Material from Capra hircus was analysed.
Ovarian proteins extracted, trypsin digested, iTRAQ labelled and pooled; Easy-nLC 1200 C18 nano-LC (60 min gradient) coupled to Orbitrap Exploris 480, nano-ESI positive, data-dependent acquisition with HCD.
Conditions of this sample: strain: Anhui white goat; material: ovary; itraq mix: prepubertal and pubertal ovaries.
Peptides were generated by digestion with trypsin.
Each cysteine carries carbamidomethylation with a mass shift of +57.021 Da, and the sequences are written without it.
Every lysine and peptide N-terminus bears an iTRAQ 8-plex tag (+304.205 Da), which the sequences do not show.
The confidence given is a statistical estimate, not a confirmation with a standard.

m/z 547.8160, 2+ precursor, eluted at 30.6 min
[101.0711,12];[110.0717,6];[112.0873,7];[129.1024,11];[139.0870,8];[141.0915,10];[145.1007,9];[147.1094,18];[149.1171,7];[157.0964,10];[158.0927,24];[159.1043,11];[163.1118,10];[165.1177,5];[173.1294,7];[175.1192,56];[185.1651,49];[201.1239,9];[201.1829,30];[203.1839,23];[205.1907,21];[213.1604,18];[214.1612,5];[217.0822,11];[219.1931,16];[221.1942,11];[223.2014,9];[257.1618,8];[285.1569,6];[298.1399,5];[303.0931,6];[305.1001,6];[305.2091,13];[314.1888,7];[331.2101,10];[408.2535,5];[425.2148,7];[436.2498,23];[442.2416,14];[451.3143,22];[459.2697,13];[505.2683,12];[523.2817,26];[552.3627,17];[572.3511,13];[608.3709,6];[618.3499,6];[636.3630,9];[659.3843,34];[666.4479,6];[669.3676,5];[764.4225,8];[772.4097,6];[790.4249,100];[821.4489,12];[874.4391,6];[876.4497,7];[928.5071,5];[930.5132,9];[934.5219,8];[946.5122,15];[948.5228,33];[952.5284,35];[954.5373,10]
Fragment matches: immonium Q (101.0711), immonium R-NH3 (112.0873), y1-NH3 (158.0927), y1 (175.1192), y2-NH3 (257.1618), internal QGV (285.1569), y3 (331.2101), a1 (408.2535), b1 (436.2498), y4-NH3 (442.2416), y4 (459.2697), b2-H2O (505.2683), b2 (523.2817), y5 (572.3511), a3 (608.3709), b3-H2O (618.3499), b3 (636.3630), y6 (659.3843), b4 (764.4225), b5 (821.4489)
Interpretation: MSIQGVR - firm, 99%
Mods: only the fixed ones; Chemical formula: C39[13C]7H83N14[15N]O13S; Precursor error: -4.2 ppm; Share of listed intensity explained: 32%; Backbone bonds with an ion: 6 of 6; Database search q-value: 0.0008; Stretches of unproven order: none